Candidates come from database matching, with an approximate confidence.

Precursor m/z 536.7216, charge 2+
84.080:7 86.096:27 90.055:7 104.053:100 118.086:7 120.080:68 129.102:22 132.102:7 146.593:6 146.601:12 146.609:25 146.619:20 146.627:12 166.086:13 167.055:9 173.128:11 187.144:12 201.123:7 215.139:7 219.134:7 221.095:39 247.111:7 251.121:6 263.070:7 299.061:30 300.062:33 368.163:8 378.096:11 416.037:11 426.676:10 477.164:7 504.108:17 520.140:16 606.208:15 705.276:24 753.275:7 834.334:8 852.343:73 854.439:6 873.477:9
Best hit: VM[Oxidation]DDEVFMA
Est. probability: 99%
Modified residues: oxidation on M2
Theoretical neutral mass: 1071.4253 Da
Intensity explained: 51%
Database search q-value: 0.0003
Protein: Microsomal glutathione S-transferase 1 (MGST1, P10620)
Residues: 7-15
Observed mass: 1071.429 Da
Assigned peaks: 90.055 [y1+] | 104.053 [imm. M] | 120.080 [imm. F] | 221.095 [y2+] | 247.111 [b2+] | 263.070 [int(M[Oxidation]D)] | 368.163 [y3+] | 378.096 [int(M[Oxidation]DD)] | 477.164 [b4+] | 606.208 [b5+] | 705.276 [b6+] | 834.334 [b7-H2O+] | 852.343 [b7+]

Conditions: Sample: Homo sapiens. Recorded for this sample: run type: fraction series; strain: SK-N-MC expressing HLA-A*02:01; material: cells; health: Ewing sarcoma; treatment: interferon gamma; dose: 100 IU/mL; time: 24 h; extract: HLA class I peptides (bb7.2 immunoprecipitation); fraction: 2. Protease: none. The fragmentation method was HCD, and the measurements were made on Orbitrap Fusion.